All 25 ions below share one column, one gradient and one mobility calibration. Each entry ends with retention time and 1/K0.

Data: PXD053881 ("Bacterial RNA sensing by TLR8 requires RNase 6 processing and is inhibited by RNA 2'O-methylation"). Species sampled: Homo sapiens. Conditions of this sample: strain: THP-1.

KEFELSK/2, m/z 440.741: 10.7 min, 1/K0 0.757
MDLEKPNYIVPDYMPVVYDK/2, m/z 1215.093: 78.6 min, 1/K0 1.302
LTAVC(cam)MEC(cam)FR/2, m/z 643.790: 51.2 min, 1/K0 0.922
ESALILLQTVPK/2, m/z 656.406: 75.1 min, 1/K0 0.976
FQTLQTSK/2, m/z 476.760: 13.9 min, 1/K0 0.819
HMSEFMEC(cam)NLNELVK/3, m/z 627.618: 67.3 min, 1/K0 0.919
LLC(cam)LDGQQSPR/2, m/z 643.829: 35.8 min, 1/K0 0.949
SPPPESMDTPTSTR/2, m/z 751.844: 18.9 min, 1/K0 0.977
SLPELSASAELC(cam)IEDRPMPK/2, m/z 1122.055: 69.0 min, 1/K0 1.341
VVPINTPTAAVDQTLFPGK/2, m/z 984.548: 75.9 min, 1/K0 1.162
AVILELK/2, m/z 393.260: 43.8 min, 1/K0 0.774
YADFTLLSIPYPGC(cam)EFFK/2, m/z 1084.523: 92.8 min, 1/K0 1.206
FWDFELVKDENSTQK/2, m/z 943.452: 68.8 min, 1/K0 1.198
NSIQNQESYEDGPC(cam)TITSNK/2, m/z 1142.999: 34.9 min, 1/K0 1.196
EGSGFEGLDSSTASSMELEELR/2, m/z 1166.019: 75.5 min, 1/K0 1.234
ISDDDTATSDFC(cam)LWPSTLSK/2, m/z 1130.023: 81.6 min, 1/K0 1.237
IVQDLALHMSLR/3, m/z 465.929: 58.7 min, 1/K0 0.805
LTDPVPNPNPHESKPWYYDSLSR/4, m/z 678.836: 59.2 min, 1/K0 0.915
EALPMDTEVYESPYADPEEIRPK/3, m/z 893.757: 68.8 min, 1/K0 0.924
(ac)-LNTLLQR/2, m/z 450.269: 48.9 min, 1/K0 0.794
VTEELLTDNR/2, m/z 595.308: 30.1 min, 1/K0 0.911
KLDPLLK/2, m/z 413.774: 12.1 min, 1/K0 0.815
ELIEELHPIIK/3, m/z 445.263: 61.1 min, 1/K0 0.785
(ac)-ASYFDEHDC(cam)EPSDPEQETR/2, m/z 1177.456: 51.2 min, 1/K0 1.206
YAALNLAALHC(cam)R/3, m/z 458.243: 49.8 min, 1/K0 0.799